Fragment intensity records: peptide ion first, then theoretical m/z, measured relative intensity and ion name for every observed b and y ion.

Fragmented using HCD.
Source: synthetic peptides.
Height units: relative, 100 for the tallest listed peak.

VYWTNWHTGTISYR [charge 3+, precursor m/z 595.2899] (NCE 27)
175.119 1 y1
263.139 14 b2
425.214 3 y3
449.218 2 b3
467.741 4 y8^2+
538.298 2 y4
560.780 4 y9^2+
617.802 11 y10^2+
668.326 28 y11^2+
696.367 7 y6
761.365 100 y12^2+
797.415 11 y7
842.897 26 y13^2+
934.474 10 y8
1120.553 3 y9
1234.596 1 y10

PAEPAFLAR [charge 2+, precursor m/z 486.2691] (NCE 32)
169.097 69 b2
175.119 16 y1
246.156 5 y2
298.140 30 b3
337.703 7 y6^2+
359.240 5 y3
395.193 3 b4
506.309 7 y4
577.346 8 y5
674.398 100 y6
803.441 28 y7
874.478 34 y8

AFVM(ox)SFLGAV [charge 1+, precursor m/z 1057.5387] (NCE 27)
189.123 2 y2
219.113 25 b2
246.145 6 y3
318.181 74 b3
359.229 13 y4
465.217 99 b4
506.297 13 y5
552.249 70 b5
699.317 100 b6
740.365 17 y7
812.401 63 b7
839.433 4 y8
869.423 45 b8
940.460 48 b9

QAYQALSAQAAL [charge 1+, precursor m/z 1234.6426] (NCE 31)
200.103 45 b2
363.166 100 b3
491.225 35 b4
562.262 64 b5
675.346 29 b6
762.378 15 b7
833.415 15 b8
961.474 18 b9
1032.511 13 b10

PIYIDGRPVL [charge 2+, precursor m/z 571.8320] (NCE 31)
132.102 8 y1
211.144 4 b2
328.223 4 y3
374.207 2 b3
408.224 8 b7^2+
456.751 5 b8^2+
541.346 3 y5
656.373 5 y6
769.457 4 y7
815.441 100 b7
932.520 7 y8
1011.562 17 b9
1045.604 1 y9

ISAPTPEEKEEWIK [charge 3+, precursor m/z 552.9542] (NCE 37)
147.113 29 y1
201.123 23 b2
260.197 14 y2
446.276 10 y3
481.253 2 y7^2+
545.774 3 y8^2+
575.319 9 y4
594.301 100 y9^2+
644.825 15 y10^2+
693.351 10 y11^2+
704.361 10 y5
728.870 4 y12^2+
772.386 2 y13^2+
832.456 8 y6
961.499 13 y7
1090.542 8 y8
1187.594 36 y9
1288.642 5 y10
1385.695 2 y11

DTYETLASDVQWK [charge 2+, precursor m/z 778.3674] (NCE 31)
147.113 16 y1
217.082 25 b2
333.192 60 y2
380.145 16 b3
461.251 31 y3
509.188 16 b4
560.319 32 y4
610.235 12 b5
675.346 19 y5
723.320 4 b6
762.378 65 y6
794.357 4 b7
833.415 100 y7
946.499 44 y8
1047.547 51 y9
1176.589 19 y10
1339.653 4 y11